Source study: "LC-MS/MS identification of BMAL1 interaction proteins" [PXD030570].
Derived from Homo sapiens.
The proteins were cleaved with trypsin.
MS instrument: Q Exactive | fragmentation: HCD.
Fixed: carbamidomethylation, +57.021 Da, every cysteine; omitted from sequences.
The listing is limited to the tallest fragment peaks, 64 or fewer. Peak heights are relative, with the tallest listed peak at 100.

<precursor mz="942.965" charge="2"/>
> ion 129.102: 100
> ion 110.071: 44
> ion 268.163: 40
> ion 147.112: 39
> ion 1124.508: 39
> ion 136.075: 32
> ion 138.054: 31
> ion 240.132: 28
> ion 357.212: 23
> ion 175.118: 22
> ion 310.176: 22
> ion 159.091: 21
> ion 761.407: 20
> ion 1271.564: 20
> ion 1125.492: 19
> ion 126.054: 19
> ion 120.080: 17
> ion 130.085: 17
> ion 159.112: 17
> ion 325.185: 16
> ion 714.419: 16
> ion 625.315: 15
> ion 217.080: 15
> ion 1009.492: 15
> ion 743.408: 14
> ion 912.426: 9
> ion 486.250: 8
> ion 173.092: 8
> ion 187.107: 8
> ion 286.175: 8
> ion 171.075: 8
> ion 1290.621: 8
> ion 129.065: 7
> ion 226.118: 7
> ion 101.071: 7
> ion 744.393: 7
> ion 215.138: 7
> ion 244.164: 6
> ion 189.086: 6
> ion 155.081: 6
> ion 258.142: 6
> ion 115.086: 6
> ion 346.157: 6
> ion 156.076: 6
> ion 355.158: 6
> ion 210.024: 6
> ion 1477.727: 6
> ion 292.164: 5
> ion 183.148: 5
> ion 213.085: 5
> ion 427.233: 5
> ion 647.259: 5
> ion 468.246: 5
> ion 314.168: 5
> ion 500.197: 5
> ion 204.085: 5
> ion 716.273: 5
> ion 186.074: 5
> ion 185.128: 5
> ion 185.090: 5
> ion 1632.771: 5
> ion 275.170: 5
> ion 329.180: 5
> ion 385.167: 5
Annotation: 147.112 -> y1 | 310.176 -> y2 | 625.315 -> y5 | 912.426 -> y8 | 1124.508 -> y10 | 1271.564 -> y11 | 173.092 -> b2 | 286.175 -> b3 | 357.212 -> b4 | 486.250 -> b5 | 761.407 -> b7 | 129.102 -> y1-H2O | 130.085 -> y1-NH3 | 292.164 -> y2-H2O | 155.081 -> b2-H2O | 268.163 -> b3-H2O | 468.246 -> b5-H2O | 743.408 -> b7-H2O | 744.393 -> b7-NH3 | 314.168 -> int(LAE) | 329.180 -> int(AEK) | 385.167 -> int(PDAT) | 500.197 -> int(PDATD) | 120.080 -> immonium F | 136.075 -> immonium Y
Peptide candidates:
#1 ATLAEKFPDATDSEVYK (99%)
Modified residues: none
Molecular formula: C84H129N19O30
Calculated monoisotopic mass: 1883.9153 Da
Matched intensity: 53%
Bonds covered: 10 of 16
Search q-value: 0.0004
Protein's organism: Homo sapiens
Neutral mass: 1883.915 Da
Order taken from the database: A1-T2, P8-D9, A10-D12, S13-V15